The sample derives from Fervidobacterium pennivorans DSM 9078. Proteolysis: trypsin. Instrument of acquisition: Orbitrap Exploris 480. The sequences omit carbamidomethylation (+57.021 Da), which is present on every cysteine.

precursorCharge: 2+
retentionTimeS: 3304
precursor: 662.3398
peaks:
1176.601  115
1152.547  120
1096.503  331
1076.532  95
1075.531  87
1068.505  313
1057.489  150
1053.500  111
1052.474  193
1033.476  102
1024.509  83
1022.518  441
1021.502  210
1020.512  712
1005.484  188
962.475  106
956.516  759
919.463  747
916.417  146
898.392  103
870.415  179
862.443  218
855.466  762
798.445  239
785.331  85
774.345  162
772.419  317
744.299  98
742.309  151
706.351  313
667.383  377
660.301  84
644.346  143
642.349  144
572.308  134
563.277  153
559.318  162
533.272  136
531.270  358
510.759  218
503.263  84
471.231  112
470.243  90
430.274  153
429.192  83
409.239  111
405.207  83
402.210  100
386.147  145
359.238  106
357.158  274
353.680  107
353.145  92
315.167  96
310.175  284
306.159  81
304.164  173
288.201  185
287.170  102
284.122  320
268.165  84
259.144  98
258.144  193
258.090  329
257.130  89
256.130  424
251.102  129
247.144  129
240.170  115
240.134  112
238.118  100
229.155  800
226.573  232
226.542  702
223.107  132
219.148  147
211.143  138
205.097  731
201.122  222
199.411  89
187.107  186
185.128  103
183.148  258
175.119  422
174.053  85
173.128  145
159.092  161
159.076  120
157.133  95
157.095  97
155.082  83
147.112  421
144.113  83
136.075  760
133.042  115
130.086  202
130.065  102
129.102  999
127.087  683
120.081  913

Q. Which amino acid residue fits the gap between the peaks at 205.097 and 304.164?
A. Gap: 99.067 | Match: valine (V) | Residue mass: 99.068

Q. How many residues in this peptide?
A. The peptide has 13 residues.

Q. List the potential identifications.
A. FGVTGGVM[Oxidation]EAALR
Posterior probability: 99%

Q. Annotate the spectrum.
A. 120.08 imm. F, 175.12 y1, 205.10 b2, 240.13 internal GVT-H2O, 258.14 internal GVT, 288.20 y2, 304.16 b3, 315.17 internal GVTG, 353.68 y6 2+, 359.24 y3, 430.27 y4, 510.76 y10 2+, 559.32 y5, 706.35 y6, 798.45 y8-CH4SO, 855.47 y9-CH4SO, 862.44 y8, 919.46 y9, 956.52 y10-CH4SO, 1020.51 y10, 1176.60 y12